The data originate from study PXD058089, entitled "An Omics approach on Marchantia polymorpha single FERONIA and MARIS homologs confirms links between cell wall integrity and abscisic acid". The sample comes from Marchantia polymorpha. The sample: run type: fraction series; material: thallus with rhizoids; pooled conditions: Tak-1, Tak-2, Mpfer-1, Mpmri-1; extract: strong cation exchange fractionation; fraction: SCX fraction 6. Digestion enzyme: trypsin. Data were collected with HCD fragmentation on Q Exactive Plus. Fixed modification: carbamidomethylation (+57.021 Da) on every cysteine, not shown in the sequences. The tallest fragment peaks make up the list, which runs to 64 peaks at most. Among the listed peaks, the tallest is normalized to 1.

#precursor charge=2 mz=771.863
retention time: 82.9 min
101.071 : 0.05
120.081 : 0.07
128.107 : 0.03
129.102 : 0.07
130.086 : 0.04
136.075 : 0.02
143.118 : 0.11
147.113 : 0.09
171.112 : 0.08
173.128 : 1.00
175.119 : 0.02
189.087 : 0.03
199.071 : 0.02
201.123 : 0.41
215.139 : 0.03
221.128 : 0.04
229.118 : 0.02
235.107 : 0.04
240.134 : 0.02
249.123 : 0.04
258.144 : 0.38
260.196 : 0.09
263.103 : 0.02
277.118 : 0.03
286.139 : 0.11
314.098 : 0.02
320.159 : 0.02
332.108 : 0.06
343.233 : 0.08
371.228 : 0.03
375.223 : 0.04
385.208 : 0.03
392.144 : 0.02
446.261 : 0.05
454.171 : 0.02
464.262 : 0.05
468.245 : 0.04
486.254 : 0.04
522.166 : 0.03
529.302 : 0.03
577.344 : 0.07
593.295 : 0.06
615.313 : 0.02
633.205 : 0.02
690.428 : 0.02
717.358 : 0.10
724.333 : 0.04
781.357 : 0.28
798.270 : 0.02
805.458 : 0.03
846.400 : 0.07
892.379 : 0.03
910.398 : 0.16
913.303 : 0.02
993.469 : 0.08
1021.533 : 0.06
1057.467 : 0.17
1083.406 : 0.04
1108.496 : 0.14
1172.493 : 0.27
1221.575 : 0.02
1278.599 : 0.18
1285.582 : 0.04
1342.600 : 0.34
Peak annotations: [(147.113, "y1 +K"), (260.196, "y2 +I"), (375.223, "y3 +D"), (446.261, "y4 +A"), (593.295, "y5 +M[+15.9949]"), (724.333, "y6 +M"), (781.357, "y7 +G"), (910.398, "y8 +E"), (1057.467, "y9 +F"), (1172.493, "y10 +D"), (1285.582, "y11 +L"), (1342.600, "y12 +G"), (201.123, "b2 +TV"), (258.144, "b3 +G"), (371.228, "b4 +L"), (486.254, "b5 +D"), (129.102, "y1-H2O"), (130.086, "y1-NH3"), (717.358, "y7-CH4SO"), (846.400, "y8-CH4SO"), (892.379, "y8-H2O"), (993.469, "y9-CH4SO"), (1108.496, "y10-CH4SO"), (1221.575, "y11-CH4SO"), (1278.599, "y12-CH4SO"), (240.134, "b3-H2O"), (468.245, "b5-H2O"), (615.313, "b6-H2O"), (173.128, "a2"), (343.233, "a4"), (143.118, "GL-CO internal"), (171.112, "GL internal"), (229.118, "LD internal"), (235.107, "DF-CO internal"), (249.123, "FE-CO internal"), (263.103, "DF internal"), (277.118, "FE internal"), (286.139, "GLD internal"), (385.208, "VGLD internal"), (392.144, "DFE internal"), (120.081, "F immonium")]
Proposed peptide: TVGLDFEGMM[+15.9949]ADIK - 95%
Mods: oxidation on M10
Formula: C66H107N15O23S2
Matched intensity: 87%
Residues the ladder does not order: T1-V2